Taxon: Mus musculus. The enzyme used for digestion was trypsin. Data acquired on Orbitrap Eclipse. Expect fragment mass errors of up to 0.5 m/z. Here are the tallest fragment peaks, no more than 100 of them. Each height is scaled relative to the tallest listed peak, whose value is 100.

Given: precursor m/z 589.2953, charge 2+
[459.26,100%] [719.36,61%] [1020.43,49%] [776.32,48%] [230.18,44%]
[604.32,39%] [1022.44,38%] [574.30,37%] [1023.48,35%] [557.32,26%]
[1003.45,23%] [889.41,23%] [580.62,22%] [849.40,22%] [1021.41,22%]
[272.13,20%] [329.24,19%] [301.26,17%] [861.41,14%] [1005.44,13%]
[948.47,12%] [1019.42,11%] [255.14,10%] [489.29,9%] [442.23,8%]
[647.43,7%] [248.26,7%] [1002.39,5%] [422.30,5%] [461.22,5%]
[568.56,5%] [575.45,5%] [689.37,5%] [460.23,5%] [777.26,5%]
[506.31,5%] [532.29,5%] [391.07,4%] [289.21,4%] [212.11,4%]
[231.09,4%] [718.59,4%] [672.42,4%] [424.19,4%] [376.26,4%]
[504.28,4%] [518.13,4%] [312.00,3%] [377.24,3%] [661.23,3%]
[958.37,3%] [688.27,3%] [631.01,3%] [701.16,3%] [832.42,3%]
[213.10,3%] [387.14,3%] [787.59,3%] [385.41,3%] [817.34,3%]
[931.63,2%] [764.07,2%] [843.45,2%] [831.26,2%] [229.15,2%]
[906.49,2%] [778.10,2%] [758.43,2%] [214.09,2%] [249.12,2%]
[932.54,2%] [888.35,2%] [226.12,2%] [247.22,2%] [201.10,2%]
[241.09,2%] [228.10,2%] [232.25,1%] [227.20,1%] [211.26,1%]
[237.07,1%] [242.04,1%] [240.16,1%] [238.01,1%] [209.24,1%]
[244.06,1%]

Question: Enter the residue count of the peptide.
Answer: Peptide length = 8 residues.

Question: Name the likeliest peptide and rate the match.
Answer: (+229.16)-VC(+57.02)DDGINR
ID confidence: confident, 99%

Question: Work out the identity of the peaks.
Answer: 230.18 y4(2+) | 272.13 y2-NH3 | 289.21 y2 | 301.26 a1 | 329.24 b1 | 442.23 y4-NH3 | 459.26 y4 | 460.23 y4 13C | 461.22 a2 | 489.29 b2 | 557.32 y5-NH3 | 574.30 y5 | 575.45 y5 13C | 580.62 p-H2O(2+) | 604.32 b3 | 689.37 y6 | 719.36 b4 | 758.43 b5-H2O | 776.32 b5 | 777.26 b5 13C | 831.26 y7-H2O | 832.42 y7-NH3 | 849.40 y7 | 861.41 a6 | 889.41 b6 | 1003.45 b7

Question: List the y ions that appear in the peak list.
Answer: y2, y4, y5, y6 and y7.

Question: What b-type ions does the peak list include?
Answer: b1, b2, b3, b4, b5, b6 and b7.

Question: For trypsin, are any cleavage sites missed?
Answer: Zero missed sites.